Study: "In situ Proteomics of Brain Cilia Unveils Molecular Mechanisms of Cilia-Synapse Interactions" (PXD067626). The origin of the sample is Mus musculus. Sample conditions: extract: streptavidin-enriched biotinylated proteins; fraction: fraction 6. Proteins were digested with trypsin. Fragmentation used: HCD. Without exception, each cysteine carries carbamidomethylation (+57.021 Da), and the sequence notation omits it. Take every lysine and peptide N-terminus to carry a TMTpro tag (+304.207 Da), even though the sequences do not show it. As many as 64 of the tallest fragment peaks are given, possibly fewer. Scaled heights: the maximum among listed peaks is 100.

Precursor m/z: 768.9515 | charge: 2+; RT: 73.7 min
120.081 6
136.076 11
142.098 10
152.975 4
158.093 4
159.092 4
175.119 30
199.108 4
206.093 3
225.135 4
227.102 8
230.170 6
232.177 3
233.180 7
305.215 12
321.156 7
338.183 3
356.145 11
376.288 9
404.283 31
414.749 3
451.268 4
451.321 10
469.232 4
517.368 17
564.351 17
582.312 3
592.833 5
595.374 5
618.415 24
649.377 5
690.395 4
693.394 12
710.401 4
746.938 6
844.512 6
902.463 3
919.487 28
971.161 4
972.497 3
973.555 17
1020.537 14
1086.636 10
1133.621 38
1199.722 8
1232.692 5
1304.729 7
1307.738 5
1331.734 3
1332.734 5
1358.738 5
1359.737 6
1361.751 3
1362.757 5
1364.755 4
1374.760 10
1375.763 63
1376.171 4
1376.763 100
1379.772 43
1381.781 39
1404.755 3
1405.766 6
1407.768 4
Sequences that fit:
  VLTPEELLYR, 99%
Mods: only the fixed ones | Chemical formula: C65[13C]7H118N14[15N]2O20 | Intensity explained: 43% | Cleavages seen: 8 of 9 | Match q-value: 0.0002 | Organism: Mus musculus | Precursor neutral mass: 1535.888 Da | Order not fixed by the main ion series: P4-E5
Peak labels: 136.076 -> imm(Y); 158.093 -> y1-NH3; 175.119 -> y1; 305.215 -> cleaved tag; 321.156 -> y2-NH3; 338.183 -> y2; 356.145 -> internal-PEE; 376.288 -> a1; 404.283 -> b1; 451.268 -> y3; 469.232 -> internal-PEEL; 517.368 -> b2; 564.351 -> y4; 582.312 -> internal-PEELL; 618.415 -> b3; 693.394 -> y5; 844.512 -> b5; 902.463 -> y7-NH3; 919.487 -> y7; 973.555 -> b6; 1020.537 -> y8; 1086.636 -> b7; 1133.621 -> y9; 1199.722 -> b8